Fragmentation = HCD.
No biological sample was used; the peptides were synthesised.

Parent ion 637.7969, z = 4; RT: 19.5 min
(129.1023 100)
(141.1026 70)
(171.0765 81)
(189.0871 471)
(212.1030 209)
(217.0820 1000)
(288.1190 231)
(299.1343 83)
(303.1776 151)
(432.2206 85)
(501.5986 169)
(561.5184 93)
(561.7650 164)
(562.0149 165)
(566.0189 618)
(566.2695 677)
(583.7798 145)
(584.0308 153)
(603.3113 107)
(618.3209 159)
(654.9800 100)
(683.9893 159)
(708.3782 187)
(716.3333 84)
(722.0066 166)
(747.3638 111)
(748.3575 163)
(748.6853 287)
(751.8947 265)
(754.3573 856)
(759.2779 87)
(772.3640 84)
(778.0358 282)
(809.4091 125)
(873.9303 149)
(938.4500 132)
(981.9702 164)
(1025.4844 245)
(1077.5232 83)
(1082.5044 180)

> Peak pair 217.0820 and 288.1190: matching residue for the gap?
Gap 71.0370: alanine (A), residue mass 71.0371.

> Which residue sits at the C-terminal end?
Arginine, i.e. R.

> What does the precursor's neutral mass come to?
2547.158 Da, which is the difference m/z − 1.00728 multiplied by 4.

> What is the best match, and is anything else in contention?
SEAPNSSEEDSPIKSDKESVEQR - very high, 99%

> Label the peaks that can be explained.
189.0871 is a_2, 212.1030 is internal PN, 217.0820 is b_2, 288.1190 is b_3, 299.1343 is internal PNS, 303.1776 is y_2, 432.2206 is y_3, 501.5986 is y_13^3, 566.0189 is y_20^4, 566.2695 is y_20^4 M+1, 583.7798 is y_21^4, 584.0308 is y_21^4 M+1, 603.3113 is y_10^2, 618.3209 is y_5, 654.9800 is y_17^3, 683.9893 is y_18^3, 708.3782 is y_12^2, 722.0066 is y_19^3, 747.3638 is y_6, 751.8947 is y_13^2, 754.3573 is y_20^3, 778.0358 is y_21^3, 809.4091 is y_14^2, 873.9303 is y_15^2, 938.4500 is y_16^2, 981.9702 is y_17^2, 1025.4844 is y_18^2, 1077.5232 is y_9, 1082.5044 is y_19^2